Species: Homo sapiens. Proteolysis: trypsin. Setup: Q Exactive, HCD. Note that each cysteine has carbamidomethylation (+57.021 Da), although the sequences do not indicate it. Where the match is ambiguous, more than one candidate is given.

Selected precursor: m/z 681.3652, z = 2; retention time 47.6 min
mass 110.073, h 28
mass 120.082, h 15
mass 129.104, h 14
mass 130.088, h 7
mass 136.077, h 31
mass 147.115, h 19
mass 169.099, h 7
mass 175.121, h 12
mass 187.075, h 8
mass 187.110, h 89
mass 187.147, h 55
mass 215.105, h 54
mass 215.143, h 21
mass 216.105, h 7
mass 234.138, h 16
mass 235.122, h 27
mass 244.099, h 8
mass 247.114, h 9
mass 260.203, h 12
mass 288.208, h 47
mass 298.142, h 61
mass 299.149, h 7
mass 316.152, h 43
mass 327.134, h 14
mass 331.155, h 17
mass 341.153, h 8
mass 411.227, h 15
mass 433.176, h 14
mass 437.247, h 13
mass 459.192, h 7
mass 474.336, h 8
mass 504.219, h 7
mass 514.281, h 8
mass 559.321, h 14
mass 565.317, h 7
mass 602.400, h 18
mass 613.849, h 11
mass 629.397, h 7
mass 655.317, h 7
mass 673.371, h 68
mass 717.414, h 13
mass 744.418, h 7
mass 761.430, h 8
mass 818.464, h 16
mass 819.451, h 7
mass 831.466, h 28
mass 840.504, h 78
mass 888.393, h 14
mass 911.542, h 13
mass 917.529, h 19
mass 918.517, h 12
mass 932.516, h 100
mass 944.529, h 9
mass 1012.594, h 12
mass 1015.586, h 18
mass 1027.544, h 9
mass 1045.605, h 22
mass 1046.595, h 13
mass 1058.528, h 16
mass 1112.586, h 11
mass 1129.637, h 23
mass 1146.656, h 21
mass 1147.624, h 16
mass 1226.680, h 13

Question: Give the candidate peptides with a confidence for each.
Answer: DAYTAPALPSSIR
Probability correct: 0.99

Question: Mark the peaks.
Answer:
m/z 175.12: y_1
m/z 288.21: y_2
m/z 559.32: y_5
m/z 840.50: y_8
m/z 911.54: y_9
m/z 1012.59: y_10
m/z 187.08: b_2
m/z 433.18: b_4-H2O
m/z 504.22: b_5-H2O
m/z 136.08: imm. Y

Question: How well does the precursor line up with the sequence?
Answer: The m/z should be 681.3566 in theory, so the error is +12.6 ppm.

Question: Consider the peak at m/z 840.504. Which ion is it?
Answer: You are looking at y_8 at m/z 840.504, which corresponds to the last 8 residues (PALPSSIR), charge 1+.

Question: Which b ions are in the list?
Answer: b2.